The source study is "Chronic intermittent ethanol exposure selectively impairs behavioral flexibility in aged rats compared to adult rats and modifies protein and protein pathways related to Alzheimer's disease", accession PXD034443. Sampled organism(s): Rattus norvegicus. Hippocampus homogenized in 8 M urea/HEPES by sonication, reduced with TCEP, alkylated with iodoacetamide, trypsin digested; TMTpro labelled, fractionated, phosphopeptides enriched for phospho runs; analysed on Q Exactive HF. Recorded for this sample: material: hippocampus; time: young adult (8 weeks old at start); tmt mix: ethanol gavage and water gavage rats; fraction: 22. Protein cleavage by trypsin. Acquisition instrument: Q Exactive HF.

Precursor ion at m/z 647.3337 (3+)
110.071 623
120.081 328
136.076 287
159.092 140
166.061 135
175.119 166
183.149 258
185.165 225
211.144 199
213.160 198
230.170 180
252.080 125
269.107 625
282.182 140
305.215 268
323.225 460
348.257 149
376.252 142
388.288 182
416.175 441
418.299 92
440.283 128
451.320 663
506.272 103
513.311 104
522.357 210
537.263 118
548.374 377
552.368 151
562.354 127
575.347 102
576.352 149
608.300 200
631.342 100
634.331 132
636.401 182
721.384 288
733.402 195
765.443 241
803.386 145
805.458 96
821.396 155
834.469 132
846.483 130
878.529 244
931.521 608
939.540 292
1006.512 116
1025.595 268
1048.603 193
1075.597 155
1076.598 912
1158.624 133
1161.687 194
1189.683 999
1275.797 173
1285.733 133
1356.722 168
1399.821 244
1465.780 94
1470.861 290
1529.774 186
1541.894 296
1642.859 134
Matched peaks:
- 175.119: y1
- 506.272: y4
- 634.331: y5
- 733.402: y6
- 846.483: y7
- 1006.512: y8
- 821.396: b5
- 803.386: b5-H2O
- 120.081: immonium F
- 305.215: whole tag
Assignment: [+304.2071]-QEDGSLC[+57.0215]LVQFPSR
How sure: very likely, 90%
Runners-up: n/a
Modifications: a TMTpro tag on the N-terminus and carbamidomethylation on C7
Chemical formula: C77[13C]7H135N21[15N]2O27S
Explained intensity: 11%
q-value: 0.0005
Measured neutral mass: 1938.979 Da